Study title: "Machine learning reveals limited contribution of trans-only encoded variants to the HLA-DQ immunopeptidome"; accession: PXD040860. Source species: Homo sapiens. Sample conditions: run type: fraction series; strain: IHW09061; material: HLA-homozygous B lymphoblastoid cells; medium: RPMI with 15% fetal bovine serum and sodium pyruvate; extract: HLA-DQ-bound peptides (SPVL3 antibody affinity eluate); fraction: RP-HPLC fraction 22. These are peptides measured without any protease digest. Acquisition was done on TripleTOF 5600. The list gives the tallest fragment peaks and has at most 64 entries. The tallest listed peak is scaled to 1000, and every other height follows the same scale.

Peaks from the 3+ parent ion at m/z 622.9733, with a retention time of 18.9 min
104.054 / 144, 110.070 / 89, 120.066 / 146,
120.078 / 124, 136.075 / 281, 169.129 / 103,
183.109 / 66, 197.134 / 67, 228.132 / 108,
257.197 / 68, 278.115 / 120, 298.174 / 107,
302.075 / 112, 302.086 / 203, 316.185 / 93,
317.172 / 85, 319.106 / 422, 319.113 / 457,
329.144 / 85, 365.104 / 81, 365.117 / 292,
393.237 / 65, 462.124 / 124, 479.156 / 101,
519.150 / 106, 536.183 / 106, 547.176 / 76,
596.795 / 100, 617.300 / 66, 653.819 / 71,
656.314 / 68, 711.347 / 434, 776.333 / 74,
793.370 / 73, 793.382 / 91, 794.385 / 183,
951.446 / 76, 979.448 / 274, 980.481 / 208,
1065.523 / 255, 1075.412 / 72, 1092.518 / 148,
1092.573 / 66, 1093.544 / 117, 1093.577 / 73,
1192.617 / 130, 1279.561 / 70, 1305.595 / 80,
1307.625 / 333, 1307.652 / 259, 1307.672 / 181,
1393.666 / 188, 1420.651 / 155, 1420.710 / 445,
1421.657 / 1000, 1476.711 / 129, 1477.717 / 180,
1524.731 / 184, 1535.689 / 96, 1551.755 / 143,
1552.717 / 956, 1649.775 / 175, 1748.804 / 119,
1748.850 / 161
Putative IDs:
  LNYQHHWIVDNMPVT: 99%
PTMs: none
Calculated mass: 1865.8883 Da
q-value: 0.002
Protein match: Transmembrane 9 superfamily member 2 (TM9SF2, Q99805)
Location: 148-162
Species: Homo sapiens
Annotated peaks:
136.075  Y immonium
979.448  b7
1477.717  y12+i
1420.651  b11
1092.518  b8
120.066  y1
104.054  M immonium
1551.755  b12
1476.711  y12
228.132  b2
298.174  y3-H2O
316.185  y3
110.070  H immonium
951.446  a7
776.333  b12^2
793.370  b6
653.819  b10^2
656.314  b5
617.300  precursor-NH3^3